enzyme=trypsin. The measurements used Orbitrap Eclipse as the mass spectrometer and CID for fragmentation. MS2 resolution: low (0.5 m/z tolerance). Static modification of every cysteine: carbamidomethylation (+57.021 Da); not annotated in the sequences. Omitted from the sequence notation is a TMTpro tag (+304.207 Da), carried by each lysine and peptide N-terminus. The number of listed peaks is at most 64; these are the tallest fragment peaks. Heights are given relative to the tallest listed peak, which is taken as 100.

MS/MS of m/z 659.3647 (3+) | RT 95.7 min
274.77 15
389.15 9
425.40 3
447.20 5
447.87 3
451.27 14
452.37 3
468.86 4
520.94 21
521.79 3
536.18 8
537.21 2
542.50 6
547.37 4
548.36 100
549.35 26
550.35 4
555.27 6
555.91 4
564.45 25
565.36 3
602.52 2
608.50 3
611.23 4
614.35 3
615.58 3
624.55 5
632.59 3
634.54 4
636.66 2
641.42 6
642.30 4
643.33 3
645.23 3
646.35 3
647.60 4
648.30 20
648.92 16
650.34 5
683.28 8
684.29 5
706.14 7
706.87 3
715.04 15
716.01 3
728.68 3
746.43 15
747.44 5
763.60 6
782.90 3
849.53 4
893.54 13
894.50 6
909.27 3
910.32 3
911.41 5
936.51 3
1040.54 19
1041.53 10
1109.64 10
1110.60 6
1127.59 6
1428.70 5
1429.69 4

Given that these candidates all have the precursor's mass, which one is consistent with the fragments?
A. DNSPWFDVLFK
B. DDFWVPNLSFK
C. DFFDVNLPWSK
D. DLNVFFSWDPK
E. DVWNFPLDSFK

D. b and y ions matched in the spectrum: 2 for A, 3 for B, 1 for C, 15 for D and 2 for E.

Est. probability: 99%
Peak labels: 274.77 = y2²⁺ | 447.20 = b5²⁺ | 451.27 = y1 | 452.37 = y1 M+1 | 468.86 = y5²⁺ | 520.94 = b6²⁺ | 542.50 = y6²⁺ | 548.36 = y2 | 549.35 = y2 M+1 | 555.27 = b7-H2O²⁺ | 564.45 = b7²⁺ | 648.30 = b8-H2O²⁺ | 715.04 = b9²⁺ | 746.43 = b4 | 747.44 = b4 M+1 | 849.53 = y4 | 893.54 = b5 | 894.50 = b5 M+1 | 936.51 = y5 | 1040.54 = b6 | 1041.53 = b6 M+1 | 1109.64 = b7-H2O | 1127.59 = b7 | 1428.70 = b9 | 1429.69 = b9 M+1